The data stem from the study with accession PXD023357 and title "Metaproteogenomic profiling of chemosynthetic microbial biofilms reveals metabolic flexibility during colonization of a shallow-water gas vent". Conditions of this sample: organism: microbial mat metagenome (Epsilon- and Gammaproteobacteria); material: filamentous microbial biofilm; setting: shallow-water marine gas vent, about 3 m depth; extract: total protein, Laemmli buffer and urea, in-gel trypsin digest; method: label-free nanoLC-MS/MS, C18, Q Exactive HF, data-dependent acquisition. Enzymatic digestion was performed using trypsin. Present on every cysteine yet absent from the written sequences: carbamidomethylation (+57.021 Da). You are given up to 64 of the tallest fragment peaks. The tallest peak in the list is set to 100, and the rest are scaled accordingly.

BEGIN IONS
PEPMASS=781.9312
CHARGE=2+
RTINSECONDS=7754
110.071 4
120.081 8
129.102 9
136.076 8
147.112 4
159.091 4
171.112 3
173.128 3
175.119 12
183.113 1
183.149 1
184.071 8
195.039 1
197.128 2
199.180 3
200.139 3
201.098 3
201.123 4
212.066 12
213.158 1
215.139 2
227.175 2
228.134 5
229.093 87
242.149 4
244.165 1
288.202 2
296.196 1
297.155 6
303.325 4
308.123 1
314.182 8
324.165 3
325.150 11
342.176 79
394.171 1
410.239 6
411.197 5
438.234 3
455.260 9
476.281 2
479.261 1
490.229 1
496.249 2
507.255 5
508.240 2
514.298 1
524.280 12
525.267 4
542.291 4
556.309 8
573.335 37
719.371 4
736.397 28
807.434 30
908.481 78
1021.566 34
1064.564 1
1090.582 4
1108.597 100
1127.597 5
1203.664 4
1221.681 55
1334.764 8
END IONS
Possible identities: {"NNLLSITAYPSTLR": "99%"}
Formula: C69H115N19O22
Monoisotopic mass: 1561.8464 Da
Backbone bonds with an ion: 11 of 13
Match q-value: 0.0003
Precursor neutral mass: 1561.848 Da
Annotation: 175.119 is y1, 288.202 is y2, 476.281 is y4, 573.335 is y5, 736.397 is y6, 807.434 is y7, 908.481 is y8, 1021.566 is y9, 1108.597 is y10, 1221.681 is y11, 1334.764 is y12, 229.093 is b2, 342.176 is b3, 455.260 is b4, 542.291 is b5, 556.309 is y5-NH3, 719.371 is y6-NH3, 1090.582 is y10-H2O, 1203.664 is y11-H2O, 212.066 is b2-NH3, 324.165 is b3-H2O, 325.150 is b3-NH3, 438.234 is b4-NH3, 524.280 is b5-H2O, 525.267 is b5-NH3, 201.098 is a2, 314.182 is a3, 514.298 is a5, 173.128 is internal LS-CO, 183.113 is internal LS-H2O, 197.128 is internal IT-H2O, 199.180 is internal LL-CO, 200.139 is internal NL-CO, 201.123 is internal LS, 215.139 is internal IT, 227.175 is internal LL, 228.134 is internal NL, 136.076 is imm(Y)